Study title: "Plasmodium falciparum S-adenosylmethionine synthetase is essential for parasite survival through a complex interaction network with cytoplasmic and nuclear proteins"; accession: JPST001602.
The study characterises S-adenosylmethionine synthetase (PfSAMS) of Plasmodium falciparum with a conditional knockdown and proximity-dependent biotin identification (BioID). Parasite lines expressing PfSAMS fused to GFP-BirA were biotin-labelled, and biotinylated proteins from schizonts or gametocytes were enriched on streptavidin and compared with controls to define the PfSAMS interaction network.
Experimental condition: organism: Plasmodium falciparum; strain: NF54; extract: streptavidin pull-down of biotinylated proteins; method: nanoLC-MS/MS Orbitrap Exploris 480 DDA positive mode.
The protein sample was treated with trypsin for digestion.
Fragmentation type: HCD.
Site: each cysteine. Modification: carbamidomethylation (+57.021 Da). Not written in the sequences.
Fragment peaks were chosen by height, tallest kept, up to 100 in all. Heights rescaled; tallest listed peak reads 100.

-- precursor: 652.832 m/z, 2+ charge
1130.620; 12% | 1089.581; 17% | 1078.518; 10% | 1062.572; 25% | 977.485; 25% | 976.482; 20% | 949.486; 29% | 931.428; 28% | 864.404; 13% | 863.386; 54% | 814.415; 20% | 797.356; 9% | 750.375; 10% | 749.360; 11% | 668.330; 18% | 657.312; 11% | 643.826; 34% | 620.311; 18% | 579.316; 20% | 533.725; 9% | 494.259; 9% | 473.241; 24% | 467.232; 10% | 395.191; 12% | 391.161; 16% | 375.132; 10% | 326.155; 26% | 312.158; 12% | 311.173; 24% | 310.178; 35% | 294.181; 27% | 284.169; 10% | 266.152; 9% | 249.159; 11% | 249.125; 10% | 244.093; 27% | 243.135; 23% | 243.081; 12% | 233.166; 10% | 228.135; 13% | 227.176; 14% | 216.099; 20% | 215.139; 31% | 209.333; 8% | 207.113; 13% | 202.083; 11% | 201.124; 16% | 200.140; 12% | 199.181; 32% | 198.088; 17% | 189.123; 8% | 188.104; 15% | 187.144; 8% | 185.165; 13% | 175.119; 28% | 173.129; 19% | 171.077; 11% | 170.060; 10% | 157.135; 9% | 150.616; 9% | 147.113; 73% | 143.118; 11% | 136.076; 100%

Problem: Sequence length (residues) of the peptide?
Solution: It contains 10 residues.

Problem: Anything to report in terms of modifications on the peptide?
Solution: No.

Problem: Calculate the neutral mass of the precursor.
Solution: The neutral mass is 1303.649 Da, from (m/z − 1.00728) × 2.

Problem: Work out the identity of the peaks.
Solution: 136.076 imm. Y | 147.113 y1 | 173.129 int SL-CO | 188.104 a2 | 198.088 b2-H2O | 199.181 int LL-CO | 200.140 int LN-CO | 201.124 int SL | 216.099 b2 | 227.176 int LL | 228.135 int LN | 244.093 int NE | 310.178 y2 | 311.173 b3-H2O | 312.158 b3-NH3 | 391.161 int NEF | 473.241 y3 | 620.311 y4 | 643.826 precursor-H2O++ | 668.330 b6-NH3 | 749.360 y5 | 814.415 b7-H2O | 976.482 y7 | 977.485 b8-H2O

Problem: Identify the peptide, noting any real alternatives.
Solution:
- QSLLNEFYYK (near certain)